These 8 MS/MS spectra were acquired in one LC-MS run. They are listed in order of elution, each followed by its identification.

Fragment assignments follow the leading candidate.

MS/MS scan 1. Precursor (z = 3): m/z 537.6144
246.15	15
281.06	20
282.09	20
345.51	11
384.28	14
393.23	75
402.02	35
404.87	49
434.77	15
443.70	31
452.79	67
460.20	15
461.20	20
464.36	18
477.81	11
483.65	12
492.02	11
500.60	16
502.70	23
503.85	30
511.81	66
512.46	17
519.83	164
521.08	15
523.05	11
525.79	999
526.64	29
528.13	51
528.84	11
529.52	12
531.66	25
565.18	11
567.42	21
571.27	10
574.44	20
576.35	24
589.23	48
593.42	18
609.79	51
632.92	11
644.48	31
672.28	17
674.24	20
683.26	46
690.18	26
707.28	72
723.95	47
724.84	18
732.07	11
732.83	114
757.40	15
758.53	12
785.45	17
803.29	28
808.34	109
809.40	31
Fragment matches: y3+ at 393.23 | y6+ at 707.28 | y7+ at 808.34 | y7++ at 404.87 | y9++ at 511.81 | b6+ at 589.23 | b8+ at 803.29 | b12++ at 609.79 | b14++ at 732.83 | b9-H2O++ at 443.70 | y7+ iso1 at 809.40
First choice: SGTTLETLTNEAFVK (99%)
Chemical formula: C70H115N17O26 | Monoisotopic mass: 1609.8199 Da | Precursor error: +0.9 ppm

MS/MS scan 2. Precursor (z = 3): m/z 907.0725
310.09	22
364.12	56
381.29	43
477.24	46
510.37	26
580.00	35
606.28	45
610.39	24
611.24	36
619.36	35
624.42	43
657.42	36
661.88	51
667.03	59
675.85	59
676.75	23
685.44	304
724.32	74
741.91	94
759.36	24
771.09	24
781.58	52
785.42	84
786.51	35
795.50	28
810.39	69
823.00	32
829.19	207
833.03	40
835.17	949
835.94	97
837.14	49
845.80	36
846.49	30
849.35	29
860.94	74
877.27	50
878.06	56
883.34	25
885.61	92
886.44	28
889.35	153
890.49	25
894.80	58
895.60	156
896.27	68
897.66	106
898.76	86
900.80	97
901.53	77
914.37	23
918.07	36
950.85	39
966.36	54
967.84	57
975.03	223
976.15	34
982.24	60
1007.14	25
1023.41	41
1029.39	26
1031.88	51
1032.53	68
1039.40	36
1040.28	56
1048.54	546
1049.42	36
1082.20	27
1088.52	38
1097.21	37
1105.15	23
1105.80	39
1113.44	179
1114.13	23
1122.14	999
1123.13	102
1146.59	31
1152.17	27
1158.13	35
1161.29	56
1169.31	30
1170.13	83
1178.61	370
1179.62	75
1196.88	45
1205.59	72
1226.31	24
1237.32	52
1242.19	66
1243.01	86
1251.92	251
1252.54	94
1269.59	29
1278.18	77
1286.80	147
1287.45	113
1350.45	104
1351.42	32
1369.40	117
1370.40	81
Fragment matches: y2+ at 310.09 | y3+ at 381.29 | y5+ at 657.42 | y6+ at 785.42 | y7+ at 914.37 | y8+ at 1029.39 | y11+ at 1369.40 | y11++ at 685.44 | y12++ at 741.91 | y13++ at 810.39 | y14++ at 860.94 | y16++ at 975.03 | y17++ at 1048.54 | y18++ at 1122.14 | y19++ at 1178.61 | y20++ at 1251.92 | y20+++ at 835.17 | b4+ at 477.24 | b11+ at 1350.45 | b19++ at 1170.13 | b21++ at 1286.80 | y20-H2O++ at 1243.01 | y20-H2O+++ at 829.19 | y18-NH3++ or y18-H2O++ at 1113.44 | y6+ iso1 at 786.51 | b11+ iso1 at 1351.42 | y11+ iso1 at 1370.40
First choice: SEFLFM[Oxidation]NNTHLPNEDEQFEAYK (99%)
Chemical formula: C121H171N29O41S | Monoisotopic mass: 2718.1908 Da | Precursor error: +1.8 ppm

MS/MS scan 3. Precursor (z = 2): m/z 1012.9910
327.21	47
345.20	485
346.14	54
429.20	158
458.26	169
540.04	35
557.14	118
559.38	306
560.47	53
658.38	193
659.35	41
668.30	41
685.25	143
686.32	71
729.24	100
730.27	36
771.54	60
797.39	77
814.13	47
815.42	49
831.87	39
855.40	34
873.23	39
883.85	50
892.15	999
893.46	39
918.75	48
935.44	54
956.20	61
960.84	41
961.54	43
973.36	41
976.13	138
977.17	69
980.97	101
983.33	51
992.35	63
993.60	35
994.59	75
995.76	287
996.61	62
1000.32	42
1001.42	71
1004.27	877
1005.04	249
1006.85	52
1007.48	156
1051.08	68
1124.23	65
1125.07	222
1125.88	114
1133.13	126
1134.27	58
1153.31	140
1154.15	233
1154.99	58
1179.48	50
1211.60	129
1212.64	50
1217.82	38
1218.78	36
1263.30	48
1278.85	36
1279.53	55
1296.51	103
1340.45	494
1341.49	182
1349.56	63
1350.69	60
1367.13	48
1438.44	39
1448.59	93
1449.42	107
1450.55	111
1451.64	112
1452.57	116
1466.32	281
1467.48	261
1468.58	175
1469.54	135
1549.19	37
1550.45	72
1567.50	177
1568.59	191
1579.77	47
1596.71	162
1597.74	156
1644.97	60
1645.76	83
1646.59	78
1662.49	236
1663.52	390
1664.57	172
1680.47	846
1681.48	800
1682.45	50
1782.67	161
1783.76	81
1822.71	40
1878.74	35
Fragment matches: y3+ at 345.20 | y4+ at 458.26 | y5+ at 559.38 | y6+ at 658.38 | y7+ at 729.24 | y9+ at 1007.48 | y11+ at 1211.60 | y12+ at 1340.45 | y14+ at 1596.71 | y15+ at 1782.67 | b3+ at 429.20 | b4+ at 557.14 | b5+ at 685.25 | b6+ at 814.13 | b9+ at 1133.13 | b10+ at 1296.51 | b12+ at 1466.32 | b13+ at 1567.50 | b14+ at 1680.47 | b16+ at 1878.74 | y13-H2O+ at 1450.55 | y13-NH3+ at 1451.64 | b4-NH3+ at 540.04 | b5-NH3+ at 668.30 | b8-H2O+ at 1000.32 | b11-H2O+ at 1349.56 | b12-H2O+ at 1448.59 | b12-NH3+ at 1449.42 | b13-NH3+ at 1550.45 | b14-H2O+ at 1662.49 | b14-NH3+ at 1663.52 | a12+ at 1438.44 | y8+ or y15++ at 892.15 | y5+ iso1 at 560.47 | y6+ iso1 at 659.35 | b5+ iso1 at 686.32 | y7+ iso1 at 730.27 | b9+ iso1 at 1134.27 | y11+ iso1 at 1212.64 | y12+ iso1 at 1341.49 | b11-H2O+ iso1 at 1350.69 | y13-NH3+ iso1 at 1452.57 | b12+ iso1 at 1467.48 | b13+ iso1 at 1568.59 | y14+ iso1 at 1597.74 | b14-NH3+ iso1 at 1664.57 | b14+ iso1 at 1681.48 | y15+ iso1 at 1783.76
First choice: NQWQQEGFDYAVTLPTK (99%)
Chemical formula: C92H133N23O29 | Monoisotopic mass: 2023.9640 Da | Precursor error: +1.7 ppm

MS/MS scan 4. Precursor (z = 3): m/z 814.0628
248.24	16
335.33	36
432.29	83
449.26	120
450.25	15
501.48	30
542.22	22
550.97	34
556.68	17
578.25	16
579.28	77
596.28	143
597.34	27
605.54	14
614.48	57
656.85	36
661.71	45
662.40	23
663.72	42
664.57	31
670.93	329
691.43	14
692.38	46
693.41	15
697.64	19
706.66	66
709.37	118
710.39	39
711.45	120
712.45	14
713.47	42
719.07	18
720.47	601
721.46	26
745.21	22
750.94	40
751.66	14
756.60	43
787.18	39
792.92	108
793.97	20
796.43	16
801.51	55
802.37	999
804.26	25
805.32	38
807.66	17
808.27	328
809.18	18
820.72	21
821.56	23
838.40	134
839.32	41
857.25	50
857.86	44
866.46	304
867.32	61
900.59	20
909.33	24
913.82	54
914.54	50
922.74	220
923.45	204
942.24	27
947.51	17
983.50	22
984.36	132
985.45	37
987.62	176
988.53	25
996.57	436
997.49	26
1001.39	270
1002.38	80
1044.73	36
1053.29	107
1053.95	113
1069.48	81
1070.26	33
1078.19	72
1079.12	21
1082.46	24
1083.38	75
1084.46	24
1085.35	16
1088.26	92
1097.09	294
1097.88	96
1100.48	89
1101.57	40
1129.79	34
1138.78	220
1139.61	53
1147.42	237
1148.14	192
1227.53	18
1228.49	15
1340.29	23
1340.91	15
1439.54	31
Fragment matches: y3+ at 335.33 | y4+ at 449.26 | y5+ at 596.28 | y6+ at 709.37 | y7+ at 838.40 | y8+ at 1001.39 | y9+ at 1100.48 | y19++ at 1078.19 | b12+ at 1227.53 | b12++ at 614.48 | b13++ at 670.93 | b14++ at 720.47 | b15++ at 802.37 | b16++ at 866.46 | b17++ at 922.74 | b18++ at 996.57 | b19++ at 1053.95 | b20++ at 1097.09 | b21++ at 1147.42 | y4-NH3+ at 432.29 | y5-NH3+ at 579.28 | y6-NH3+ at 692.38 | y8-H2O+ at 983.50 | y8-NH3+ at 984.36 | b14-H2O++ at 711.45 | b15-H2O++ at 792.92 | b18-H2O++ at 987.62 | b20-H2O++ at 1088.26 | b21-H2O++ at 1138.78 | y19-NH3++ or y19-H2O++ at 1069.48 | precursor-H2O+++ at 808.27 | y4+ iso1 at 450.25 | y5+ iso1 at 597.34 | y6-NH3+ iso1 at 693.41 | y6+ iso1 at 710.39 | y7+ iso1 at 839.32 | y8-NH3+ iso1 at 985.45 | y8+ iso1 at 1002.38 | y9+ iso1 at 1101.57 | b12+ iso1 at 1228.49
First choice: TALPHYGTAEADIVYELM[Oxidation]NSTK (99%)
Chemical formula: C107H166N26O37S | Monoisotopic mass: 2439.1628 Da | Precursor error: +1.5 ppm

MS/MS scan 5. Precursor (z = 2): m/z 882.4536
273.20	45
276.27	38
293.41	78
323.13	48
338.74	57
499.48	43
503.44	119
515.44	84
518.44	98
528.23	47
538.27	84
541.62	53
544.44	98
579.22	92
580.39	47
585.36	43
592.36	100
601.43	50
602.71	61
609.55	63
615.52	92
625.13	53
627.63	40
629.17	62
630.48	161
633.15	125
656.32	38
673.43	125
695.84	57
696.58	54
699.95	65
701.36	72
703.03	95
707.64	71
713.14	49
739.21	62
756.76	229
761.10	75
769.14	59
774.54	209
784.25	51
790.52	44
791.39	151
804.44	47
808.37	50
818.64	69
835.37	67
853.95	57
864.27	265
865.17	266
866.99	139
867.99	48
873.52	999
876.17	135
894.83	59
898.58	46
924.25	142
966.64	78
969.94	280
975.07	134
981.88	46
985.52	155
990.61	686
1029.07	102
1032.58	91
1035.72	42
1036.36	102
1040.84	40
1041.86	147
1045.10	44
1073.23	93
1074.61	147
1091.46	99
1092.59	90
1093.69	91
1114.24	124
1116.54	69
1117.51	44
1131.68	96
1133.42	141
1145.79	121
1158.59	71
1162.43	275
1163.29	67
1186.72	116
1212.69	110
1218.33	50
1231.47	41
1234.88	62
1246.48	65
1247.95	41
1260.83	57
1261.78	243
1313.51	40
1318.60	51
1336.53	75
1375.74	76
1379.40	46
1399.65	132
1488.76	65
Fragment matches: y2+ at 276.27 | y5+ at 518.44 | y9+ at 990.61 | y12+ at 1261.78 | y13+ at 1375.74 | y15++ at 790.52 | b5+ at 503.44 | b7+ at 673.43 | b8+ at 774.54 | b11+ at 1131.68 | b15+ at 1488.76 | y10-NH3+ at 1074.61 | b6-NH3+ at 585.36 | b10-H2O+ at 966.64 | precursor-H2O++ at 873.52
First choice: ALGFNVATPIFDGANEK (99%)
Chemical formula: C80H122N20O25 | Monoisotopic mass: 1762.8890 Da | Precursor error: +2.1 ppm

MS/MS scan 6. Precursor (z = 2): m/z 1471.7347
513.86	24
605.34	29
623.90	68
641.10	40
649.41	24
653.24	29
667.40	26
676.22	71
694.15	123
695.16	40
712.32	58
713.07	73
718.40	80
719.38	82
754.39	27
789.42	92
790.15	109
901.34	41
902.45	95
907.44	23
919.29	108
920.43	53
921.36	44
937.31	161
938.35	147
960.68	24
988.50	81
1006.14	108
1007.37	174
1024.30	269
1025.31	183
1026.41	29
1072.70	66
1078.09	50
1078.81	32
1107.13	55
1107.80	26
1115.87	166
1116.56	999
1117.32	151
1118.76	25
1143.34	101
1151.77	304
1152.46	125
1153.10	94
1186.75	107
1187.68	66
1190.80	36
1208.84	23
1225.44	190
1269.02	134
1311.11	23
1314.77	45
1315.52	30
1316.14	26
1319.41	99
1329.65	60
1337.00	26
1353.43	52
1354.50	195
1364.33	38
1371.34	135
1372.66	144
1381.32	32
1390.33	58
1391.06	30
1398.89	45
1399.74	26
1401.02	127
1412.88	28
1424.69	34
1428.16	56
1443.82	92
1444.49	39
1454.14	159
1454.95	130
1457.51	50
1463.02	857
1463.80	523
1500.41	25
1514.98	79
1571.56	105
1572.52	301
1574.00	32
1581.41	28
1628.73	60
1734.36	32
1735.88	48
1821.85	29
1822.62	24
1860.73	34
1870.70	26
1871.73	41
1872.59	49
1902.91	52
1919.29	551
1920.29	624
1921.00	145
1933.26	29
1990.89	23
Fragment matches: y7+ at 718.40 | y8+ at 789.42 | y9+ at 902.45 | y11+ at 1072.70 | y12+ at 1186.75 | y13+ at 1314.77 | y14+ at 1443.82 | y16+ at 1571.56 | y18+ at 1821.85 | y19+ at 1919.29 | y23++ at 1116.56 | y24++ at 1151.77 | y25++ at 1225.44 | y26++ at 1269.02 | y27++ at 1319.41 | y28++ at 1401.02 | b6+ at 641.10 | b7+ at 712.32 | b10+ at 937.31 | b11+ at 1024.30 | b14+ at 1371.34 | b17+ at 1628.73 | b19+ at 1870.70 | b7-H2O+ at 694.15 | b10-H2O+ at 919.29 | b11-NH3+ at 1007.37 | b14-H2O+ at 1353.43 | precursor-H2O++ at 1463.02 | b7-H2O+ iso1 at 695.16 | b10-H2O+ iso1 at 920.43 | b11+ iso1 at 1025.31 | y12+ iso1 at 1187.68 | y19+ iso1 at 1920.29
First choice: AAYTSFAPGASPSYGAEQNGLLASLNSVAK (99%)
Chemical formula: C130H200N34O44 | Monoisotopic mass: 2941.4458 Da | Precursor error: +3.1 ppm

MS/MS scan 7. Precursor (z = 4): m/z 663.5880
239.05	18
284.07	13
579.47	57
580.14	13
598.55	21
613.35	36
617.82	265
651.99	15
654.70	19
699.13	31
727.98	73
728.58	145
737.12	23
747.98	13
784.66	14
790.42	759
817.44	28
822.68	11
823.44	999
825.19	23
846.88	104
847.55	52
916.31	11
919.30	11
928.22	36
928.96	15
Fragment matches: y10++ at 598.55 | y16+++ at 617.82 | y18+++ at 699.13 | y19+++ at 727.98 | y20+++ at 790.42 | y21+++ at 823.44 | y22+++ at 846.88
First choice: IAVWSDEDLKDLAPFDAIDDFKK (90%)
Chemical formula: C122H183N27O39 | Monoisotopic mass: 2650.3166 Da | Precursor error: +2.4 ppm

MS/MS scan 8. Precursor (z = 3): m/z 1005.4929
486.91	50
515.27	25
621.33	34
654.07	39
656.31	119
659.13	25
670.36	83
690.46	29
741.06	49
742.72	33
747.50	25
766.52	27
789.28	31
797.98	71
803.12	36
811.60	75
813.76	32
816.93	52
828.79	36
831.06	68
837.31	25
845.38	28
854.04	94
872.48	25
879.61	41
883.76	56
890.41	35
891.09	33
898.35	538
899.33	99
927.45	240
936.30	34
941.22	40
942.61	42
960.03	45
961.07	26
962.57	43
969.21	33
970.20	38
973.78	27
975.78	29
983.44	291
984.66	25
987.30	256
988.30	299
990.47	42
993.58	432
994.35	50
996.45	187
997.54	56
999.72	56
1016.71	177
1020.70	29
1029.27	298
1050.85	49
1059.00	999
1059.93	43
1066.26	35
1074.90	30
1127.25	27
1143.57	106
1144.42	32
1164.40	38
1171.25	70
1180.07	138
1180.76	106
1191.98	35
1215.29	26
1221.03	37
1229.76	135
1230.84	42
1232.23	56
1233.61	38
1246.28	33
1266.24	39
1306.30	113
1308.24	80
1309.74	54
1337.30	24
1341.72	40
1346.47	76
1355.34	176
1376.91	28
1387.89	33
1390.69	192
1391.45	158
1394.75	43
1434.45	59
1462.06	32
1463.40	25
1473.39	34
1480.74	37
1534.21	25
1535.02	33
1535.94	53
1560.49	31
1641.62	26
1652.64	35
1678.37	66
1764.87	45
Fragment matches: y6+ at 670.36 | y8+ at 898.35 | y9+ at 1029.27 | y10+ at 1143.57 | y11+ at 1306.30 | y15++ at 854.04 | y18++ at 1016.71 | y22++ at 1180.07 | y23++ at 1229.76 | b6+ at 656.31 | b10+ at 983.44 | b19++ at 993.58 | b20++ at 1059.00 | b25++ at 1355.34 | b18-H2O++ at 927.45 | y8+ iso1 at 899.33 | y10+ iso1 at 1144.42
First choice: LNTDIVGGNVPDIILSSYNMPMDSYASK (90%)
Chemical formula: C131H208N32O45S2 | Monoisotopic mass: 3013.4413 Da | Precursor error: +5.2 ppm

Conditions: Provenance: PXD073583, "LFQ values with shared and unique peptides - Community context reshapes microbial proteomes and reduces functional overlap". Sample details: medium: YCFA medium. The digesting enzyme was trypsin. The fragmentation method was CID. Fragments were measured at unit resolution, so match them within 0.5 m/z.